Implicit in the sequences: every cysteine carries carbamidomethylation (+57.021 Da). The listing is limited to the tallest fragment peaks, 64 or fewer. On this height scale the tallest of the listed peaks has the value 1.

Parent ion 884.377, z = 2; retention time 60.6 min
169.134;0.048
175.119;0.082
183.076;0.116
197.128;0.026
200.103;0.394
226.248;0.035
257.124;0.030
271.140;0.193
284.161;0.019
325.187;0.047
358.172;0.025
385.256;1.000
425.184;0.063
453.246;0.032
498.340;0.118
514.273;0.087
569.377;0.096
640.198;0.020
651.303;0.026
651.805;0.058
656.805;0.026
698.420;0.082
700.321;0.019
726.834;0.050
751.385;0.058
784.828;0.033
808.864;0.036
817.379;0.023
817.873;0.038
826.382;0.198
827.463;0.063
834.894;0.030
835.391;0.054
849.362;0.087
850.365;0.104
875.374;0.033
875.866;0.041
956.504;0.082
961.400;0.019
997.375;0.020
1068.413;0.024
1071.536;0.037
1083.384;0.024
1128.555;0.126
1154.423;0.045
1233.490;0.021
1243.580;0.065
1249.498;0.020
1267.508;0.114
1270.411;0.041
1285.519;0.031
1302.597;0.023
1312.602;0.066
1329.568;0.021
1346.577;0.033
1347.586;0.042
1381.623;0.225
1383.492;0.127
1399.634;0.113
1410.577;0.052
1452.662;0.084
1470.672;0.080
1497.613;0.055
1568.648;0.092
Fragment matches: 385.256 is y3, 200.103 is b2, 271.140 is b3, 1383.492 is b13, 1128.555 is y10, 498.340 is y4, 183.076 is b2-NH3, 1399.634 is y13-H3PO4, 569.377 is y5, 1568.648 is y14, 175.119 is y1, 698.420 is y6, 956.504 is y8, 1470.672 is y14-H3PO4, 1312.602 is y12-H3PO4, 1243.580 is y11, 827.463 is y7, 1497.613 is y13, 835.391 is p-H3PO4^2, 1410.577 is y12, 875.866 is p-NH3^2, 1270.411 is b12, 1071.536 is y9, 875.374 is p-H2O^2, 784.828 is y14^2, 1285.519 is b13-H3PO4, 656.805 is y12-H3PO4^2, 358.172 is b4, 640.198 is b6, 700.321 is y13-H3PO4^2
Best candidate: AQASS[+79.9663]DGDEEEAIPLR
Certainty: almost certain
Lower-ranked matches: none found
Molecular formula: C68H111N20O33P
Theoretical neutral mass: 1766.7360 Da
Intensity explained: 65%
Cleavages seen: 13 of 15
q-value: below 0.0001
Measured neutral mass: 1766.739 Da

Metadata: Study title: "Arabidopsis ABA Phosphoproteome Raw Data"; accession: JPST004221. Derived from Arabidopsis thaliana. Experimental condition: strain: Col-0; genotype: wild type; material: root; treatment: abscisic acid (ABA); dose: 50 µM; time: 0 min; extract: phosphopeptide enrichment (HAMMOC). Proteins were proteolysed with trypsin. MS instrument: Q Exactive | fragmentation: HCD.